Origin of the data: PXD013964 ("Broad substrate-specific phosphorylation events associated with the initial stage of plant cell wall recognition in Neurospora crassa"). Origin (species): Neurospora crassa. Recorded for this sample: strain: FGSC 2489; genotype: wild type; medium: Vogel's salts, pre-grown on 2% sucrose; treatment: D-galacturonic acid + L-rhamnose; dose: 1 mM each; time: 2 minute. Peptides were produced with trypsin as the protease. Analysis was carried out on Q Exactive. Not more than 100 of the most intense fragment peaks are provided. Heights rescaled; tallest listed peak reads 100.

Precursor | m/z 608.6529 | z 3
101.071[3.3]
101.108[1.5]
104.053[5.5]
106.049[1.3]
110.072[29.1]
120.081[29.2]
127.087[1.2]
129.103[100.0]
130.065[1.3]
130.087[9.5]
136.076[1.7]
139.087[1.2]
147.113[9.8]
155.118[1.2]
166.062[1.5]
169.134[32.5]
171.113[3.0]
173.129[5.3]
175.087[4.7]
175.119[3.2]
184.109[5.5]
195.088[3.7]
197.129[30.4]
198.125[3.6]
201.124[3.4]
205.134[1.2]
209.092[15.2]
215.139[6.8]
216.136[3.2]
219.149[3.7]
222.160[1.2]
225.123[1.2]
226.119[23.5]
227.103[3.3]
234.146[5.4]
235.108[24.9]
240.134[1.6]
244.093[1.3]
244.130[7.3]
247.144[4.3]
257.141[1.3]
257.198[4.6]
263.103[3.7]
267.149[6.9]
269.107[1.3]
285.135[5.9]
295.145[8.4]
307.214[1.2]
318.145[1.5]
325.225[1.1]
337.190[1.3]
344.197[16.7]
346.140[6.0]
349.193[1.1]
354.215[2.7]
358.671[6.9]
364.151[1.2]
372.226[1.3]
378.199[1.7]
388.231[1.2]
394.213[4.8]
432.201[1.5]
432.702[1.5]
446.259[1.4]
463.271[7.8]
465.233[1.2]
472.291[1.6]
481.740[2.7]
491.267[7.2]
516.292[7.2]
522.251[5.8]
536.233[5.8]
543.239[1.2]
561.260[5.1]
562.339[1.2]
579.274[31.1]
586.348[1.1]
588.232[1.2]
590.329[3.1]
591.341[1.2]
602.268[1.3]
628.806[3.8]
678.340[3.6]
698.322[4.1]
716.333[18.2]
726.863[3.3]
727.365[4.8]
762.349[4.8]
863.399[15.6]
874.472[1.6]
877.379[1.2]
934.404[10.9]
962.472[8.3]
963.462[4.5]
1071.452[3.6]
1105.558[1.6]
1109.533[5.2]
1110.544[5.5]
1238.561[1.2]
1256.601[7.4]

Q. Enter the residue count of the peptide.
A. Residues: 17.

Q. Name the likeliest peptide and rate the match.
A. DKKPVFFVFHGGSGSSK (secure, 99%)

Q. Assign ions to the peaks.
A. 101.11 is Imm-K, 110.07 is Imm-H, 120.08 is Imm-F, 129.10 is y1-H2O, 130.09 is y1-NH3, 147.11 is y1, 216.14 is a2, 226.12 is b2-H2O, 227.10 is b2-NH3, 234.15 is y2, 244.13 is b2, 325.23 is KPV internal, 344.20 is PVF internal, 354.22 is b3-H2O, 358.67 is y8^2, 372.23 is b3, 378.20 is y4, 394.21 is VFF internal, 432.20 is y9^2, 432.70 is y9^2 M+1, 465.23 is y5, 472.29 is KPVF internal, 481.74 is y10^2, 491.27 is PVFF internal, 522.25 is y6, 561.26 is y7-H2O, 579.27 is y7, 628.81 is y12^2, 678.34 is y13^2, 698.32 is y8-H2O, 716.33 is y8, 726.86 is y14^2, 727.37 is y14^2 M+1, 863.40 is y9, 962.47 is y10, 1109.53 is y11, 1110.54 is y11 M+1, 1256.60 is y12

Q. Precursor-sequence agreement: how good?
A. Calculated m/z 608.6528 implies an error of +0.1 ppm.

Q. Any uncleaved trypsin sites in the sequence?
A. No cut occurred after K2, so the count is 1.

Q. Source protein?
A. Fructose-bisphosphate aldolase (fba, P53444), residues 259 to 275.